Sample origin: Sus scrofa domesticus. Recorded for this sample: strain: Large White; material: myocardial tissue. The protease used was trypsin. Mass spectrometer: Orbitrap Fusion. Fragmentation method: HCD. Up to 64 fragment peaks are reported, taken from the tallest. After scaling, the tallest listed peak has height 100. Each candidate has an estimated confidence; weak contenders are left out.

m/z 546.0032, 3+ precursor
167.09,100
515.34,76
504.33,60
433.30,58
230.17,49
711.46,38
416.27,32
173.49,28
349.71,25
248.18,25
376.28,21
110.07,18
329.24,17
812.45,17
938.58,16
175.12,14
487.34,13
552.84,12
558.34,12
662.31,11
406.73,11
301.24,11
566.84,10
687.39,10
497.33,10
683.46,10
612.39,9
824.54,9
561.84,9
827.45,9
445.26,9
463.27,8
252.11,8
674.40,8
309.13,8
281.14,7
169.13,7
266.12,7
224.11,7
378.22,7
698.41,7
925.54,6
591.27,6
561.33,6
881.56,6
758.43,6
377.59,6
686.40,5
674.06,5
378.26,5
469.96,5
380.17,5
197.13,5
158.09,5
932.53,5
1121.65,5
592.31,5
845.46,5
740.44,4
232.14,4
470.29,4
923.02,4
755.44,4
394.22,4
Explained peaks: 376.28: y1 +K[+229.1629], 433.30: y2 +G, 504.33: y3 +A, 698.41: y4 +H[+57.0215], 349.71: y4^2, 755.44: y5 +G, 378.22: y5^2, 812.45: y6 +G, 406.73: y6^2, 925.54: y7 +I, 463.27: y7^2, 1121.65: y9 +PV, 561.33: y9^2, 329.24: b1 +[+229.1629]-V, 416.27: b2 +S, 515.34: b3 +V, 612.39: b4 +P, 711.46: b5 +V, 824.54: b6 +I, 881.56: b7 +G, 938.58: b8 +G, 566.84: b9^2 +H[+57.0215], 497.33: b3-H2O, 301.24: a1, 487.34: a3, 683.46: a5, 169.13: int(VP-CO), 197.13: int(VP), 224.11: int(GH[+57.0215]-CO), 252.11: int(GH[+57.0215]), 266.12: int(H[+57.0215]A), 309.13: int(GGH[+57.0215]), 380.17: int(GGH[+57.0215]A), 110.07: imm H, 230.17: intact tag
Peptide: [+229.1629]-VSVPVIGGH[+57.0215]AGK[+229.1629] (prob. 0.90)
Modified residues: a TMT 6/10/11-plex tag on the N-terminus, carbamidomethylation on H9 and a TMT 6/10/11-plex tag on K12 | Error: +0.2 ppm | Cleavages seen: 11 of 11 | Order not fixed by the main ion series: none